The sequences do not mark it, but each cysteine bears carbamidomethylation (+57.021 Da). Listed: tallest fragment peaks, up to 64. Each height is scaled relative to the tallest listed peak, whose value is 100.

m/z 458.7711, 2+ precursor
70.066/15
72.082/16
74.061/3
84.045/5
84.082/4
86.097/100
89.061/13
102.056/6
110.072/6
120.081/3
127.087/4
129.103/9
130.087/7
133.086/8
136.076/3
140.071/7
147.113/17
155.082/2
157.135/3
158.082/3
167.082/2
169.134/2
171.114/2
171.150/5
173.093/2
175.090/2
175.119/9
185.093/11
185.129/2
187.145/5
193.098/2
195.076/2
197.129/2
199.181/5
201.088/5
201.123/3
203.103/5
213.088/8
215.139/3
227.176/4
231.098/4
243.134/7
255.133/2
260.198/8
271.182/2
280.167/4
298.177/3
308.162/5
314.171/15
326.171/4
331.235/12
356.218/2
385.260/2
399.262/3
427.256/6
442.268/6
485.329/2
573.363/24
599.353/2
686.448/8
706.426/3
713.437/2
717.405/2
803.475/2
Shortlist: {"ETILEAIK": 0.99}
Modified residues: none; Molecular formula: C41H73N9O14; Monoisotopic mass: 915.5277 Da; Precursor mass error: -0.1 ppm; Matched intensity: 66%; Species: Streptomyces rimosus
Matched peaks:
  74.061 imm. T
  84.045 imm. E-H2O
  84.082 imm. K-NH3
  86.097 imm. L/I
  102.056 a1
  129.103 y1-H2O
  130.087 y1-NH3
  147.113 y1
  157.135 internal AI-CO
  173.093 internal EA-CO
  185.129 internal AI
  187.145 internal TI-CO
  197.129 internal TI-H2O
  199.181 internal IL-CO
  201.088 internal EA
  203.103 a2
  213.088 b2-H2O
  215.139 internal TI
  227.176 internal IL
  231.098 b2
  243.134 internal LE
  260.198 y2
  314.171 internal LEA
  326.171 b3-H2O
  331.235 y3
  356.218 internal ILE
  427.256 internal ILEA
  442.268 y4-H2O
  573.363 y5
  686.448 y6

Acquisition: Sample: Streptomyces rimosus subsp. rimosus. Conditions of this sample: material: cells. Enzyme: trypsin. These spectra were measured on Q Exactive HF. Peaks come from MaxQuant's processed lists, in which most multiply charged fragments are given as 1+.